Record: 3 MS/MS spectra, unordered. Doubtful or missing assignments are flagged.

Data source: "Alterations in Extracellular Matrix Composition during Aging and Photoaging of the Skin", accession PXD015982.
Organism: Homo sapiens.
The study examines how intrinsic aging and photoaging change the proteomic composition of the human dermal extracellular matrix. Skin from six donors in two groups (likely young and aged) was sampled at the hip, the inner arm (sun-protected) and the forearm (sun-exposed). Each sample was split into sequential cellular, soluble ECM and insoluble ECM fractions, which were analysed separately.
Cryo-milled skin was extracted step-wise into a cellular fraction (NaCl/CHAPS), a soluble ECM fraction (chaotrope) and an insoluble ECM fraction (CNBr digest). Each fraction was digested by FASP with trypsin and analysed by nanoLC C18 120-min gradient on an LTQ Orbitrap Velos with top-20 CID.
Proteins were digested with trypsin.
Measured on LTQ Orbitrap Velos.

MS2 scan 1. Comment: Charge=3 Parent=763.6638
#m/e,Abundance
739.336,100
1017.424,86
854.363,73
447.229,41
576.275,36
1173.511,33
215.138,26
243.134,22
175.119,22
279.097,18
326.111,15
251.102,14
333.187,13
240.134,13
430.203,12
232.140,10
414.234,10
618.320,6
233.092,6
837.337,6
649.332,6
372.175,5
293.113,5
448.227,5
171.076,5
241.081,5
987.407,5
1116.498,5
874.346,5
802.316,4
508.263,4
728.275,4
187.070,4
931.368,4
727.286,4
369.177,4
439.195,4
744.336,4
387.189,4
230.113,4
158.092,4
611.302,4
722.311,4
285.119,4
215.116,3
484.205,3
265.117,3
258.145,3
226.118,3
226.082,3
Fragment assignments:
| m/z | ion |
|---|---|
| 175.119 | y1 |
| 232.140 | y2 |
| 333.187 | y3 |
| 447.229 | y4 |
| 576.275 | y5 |
| 739.336 | y6 |
| 854.363 | y7 |
| 1017.424 | y8 |
| 1116.498 | y9 |
| 243.134 | b2 |
| 372.175 | b3 |
| 744.336 | b6 |
| 158.092 | y1-NH3 |
| 215.116 | y2-NH3 |
| 430.203 | y4-NH3 |
| 722.311 | y6-NH3 |
| 837.337 | y7-NH3 |
| 611.302 | b5-H2O |
| 215.138 | a2 |
| 187.070 | internal EG |
| 240.134 | internal EK-H2O |
| 251.102 | internal YD-CO |
| 258.145 | internal EK |
| 265.117 | internal YE-CO |
| 279.097 | internal YD |
| 293.113 | internal YE |
| 369.177 | internal EEK-H2O |
| 387.189 | internal EEK |
Proposed peptide: LEEKEDNEEGVYDYENTGR
Estimated confidence: 99%
Other candidates: n/a
Mass error: -0.9 ppm
Bond coverage: 12 of 18
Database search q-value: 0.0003

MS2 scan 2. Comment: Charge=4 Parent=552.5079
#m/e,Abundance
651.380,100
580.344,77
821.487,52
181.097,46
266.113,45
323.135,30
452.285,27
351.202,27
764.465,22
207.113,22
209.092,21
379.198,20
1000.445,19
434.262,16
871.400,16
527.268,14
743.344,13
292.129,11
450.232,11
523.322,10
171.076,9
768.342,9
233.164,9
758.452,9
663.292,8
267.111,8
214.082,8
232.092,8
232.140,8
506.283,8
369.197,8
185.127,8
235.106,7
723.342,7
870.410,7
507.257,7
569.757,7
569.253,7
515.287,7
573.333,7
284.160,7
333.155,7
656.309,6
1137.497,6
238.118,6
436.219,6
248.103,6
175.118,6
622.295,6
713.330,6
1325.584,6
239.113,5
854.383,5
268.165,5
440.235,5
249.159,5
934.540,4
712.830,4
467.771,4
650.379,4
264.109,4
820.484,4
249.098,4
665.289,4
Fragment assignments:
| m/z | ion |
|---|---|
| 175.118 | y1 |
| 232.140 | y2 |
| 369.197 | y3 |
| 440.235 | y4 |
| 527.268 | y5 |
| 656.309 | y6 |
| 743.344 | y7 |
| 871.400 | y8 |
| 1000.445 | y9 |
| 1137.497 | y10 |
| 569.253 | y10^2+ |
| 1325.584 | y12 |
| 663.292 | y12^2+ |
| 712.830 | y13^2+ |
| 232.092 | b3 |
| 854.383 | y8-NH3 |
| 768.342 | y14-NH3^2+ |
| 214.082 | b3-H2O |
| 569.757 | y10^2+ iso1 |
| 713.330 | y13^2+ iso1 |
Proposed peptide: SGSFIYQVSTHEQSESAHGR
Estimated confidence: 50%
Other candidates: SGSFLYQVSTHEQSESAHGR (50%)
The sequence fits with Ile and with Leu.

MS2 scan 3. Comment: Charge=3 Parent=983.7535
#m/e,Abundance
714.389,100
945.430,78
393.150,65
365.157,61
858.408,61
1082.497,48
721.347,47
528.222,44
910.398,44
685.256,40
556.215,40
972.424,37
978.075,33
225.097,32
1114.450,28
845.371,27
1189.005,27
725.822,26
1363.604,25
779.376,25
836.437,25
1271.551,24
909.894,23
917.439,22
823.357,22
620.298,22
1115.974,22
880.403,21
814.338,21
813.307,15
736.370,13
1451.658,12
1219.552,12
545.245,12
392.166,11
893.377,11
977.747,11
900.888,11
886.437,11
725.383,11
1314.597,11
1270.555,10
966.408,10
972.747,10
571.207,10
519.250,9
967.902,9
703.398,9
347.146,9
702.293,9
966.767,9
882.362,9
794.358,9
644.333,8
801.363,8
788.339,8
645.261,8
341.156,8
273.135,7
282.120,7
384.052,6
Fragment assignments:
| m/z | ion |
|---|---|
| 519.250 | y4 |
| 620.298 | y5 |
| 721.347 | y6 |
| 858.408 | y7 |
| 945.430 | y8 |
| 1082.497 | y9 |
| 1219.552 | y10 |
| 1363.604 | y12 |
| 725.822 | y13^2+ |
| 794.358 | y14^2+ |
| 909.894 | y17^2+ |
| 1189.005 | y22^2+ |
| 1270.555 | y23^2+ |
| 814.338 | y15-NH3^2+ |
| 900.888 | y17-H2O^2+ |
| 1115.974 | y21-NH3^2+ |
| 392.166 | b4-H2O |
| 393.150 | b4-NH3 |
| 556.215 | b5-NH3 |
| 685.256 | b6-NH3 |
| 813.307 | b7-NH3 |
| 1114.450 | b10-NH3 |
| 977.747 | prec-H2O^3+ |
| 978.075 | prec-NH3^3+ |
| 225.097 | internal SH |
| 282.120 | internal GSH |
| 910.398 | y17^2+ iso1 |
Proposed peptide: QGSHYEQSVDSSGHSGSHHSHTTSQER
Estimated confidence: 99%
Other candidates: n/a
Mass error: -1.1 ppm
Bond coverage: 13 of 26
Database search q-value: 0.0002